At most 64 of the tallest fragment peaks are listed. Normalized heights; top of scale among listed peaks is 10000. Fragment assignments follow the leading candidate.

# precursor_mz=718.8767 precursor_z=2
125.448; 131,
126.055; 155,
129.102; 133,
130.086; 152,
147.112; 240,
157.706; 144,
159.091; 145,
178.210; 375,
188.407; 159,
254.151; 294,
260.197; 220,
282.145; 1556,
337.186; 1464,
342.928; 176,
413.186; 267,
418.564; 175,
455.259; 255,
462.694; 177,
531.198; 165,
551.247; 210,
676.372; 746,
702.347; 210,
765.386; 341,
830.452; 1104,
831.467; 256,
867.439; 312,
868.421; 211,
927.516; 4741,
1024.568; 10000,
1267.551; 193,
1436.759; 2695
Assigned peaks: 1024.568 = y9+ | 927.516 = y8+ | 282.145 = b3+ | 254.151 = a3+ | 413.186 = b4+ | 455.259 = y8-H2O++ | 147.112 = y1+ | 260.197 = y2+ | 130.086 = y1-NH3+ | 129.102 = y1-H2O+
Likeliest peptide: (-17.03)-QAVMPPPSKEEIK (confident)
PTMs: cyclisation to pyroglutamate on the N-terminus
Molecular formula: C64H105N15O20S
Theoretical neutral mass: 1435.7381 Da
Bond coverage: 5 of 12
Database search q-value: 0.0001
Protein: MICOS complex subunit (LOC113492951, A0A7E5VE27)
Residues: 229-241
Species: Trichoplusia ni
Stretches of unproven order: Q1-V3, P6-E11

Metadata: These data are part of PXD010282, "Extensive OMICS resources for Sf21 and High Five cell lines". The study covers Spodoptera frugiperda and Trichoplusia ni. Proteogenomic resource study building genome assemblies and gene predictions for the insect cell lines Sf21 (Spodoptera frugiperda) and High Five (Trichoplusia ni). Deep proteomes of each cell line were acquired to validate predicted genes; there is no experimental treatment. Conditions of this sample: strain: High Five; material: cells; extract: tryptic peptides, high pH reversed-phase prefractionated; method: MaxQuant Andromeda peak list, HCD FTMS. For digestion, trypsin was used. Peaks come from MaxQuant's processed lists, in which most multiply charged fragments are given as 1+.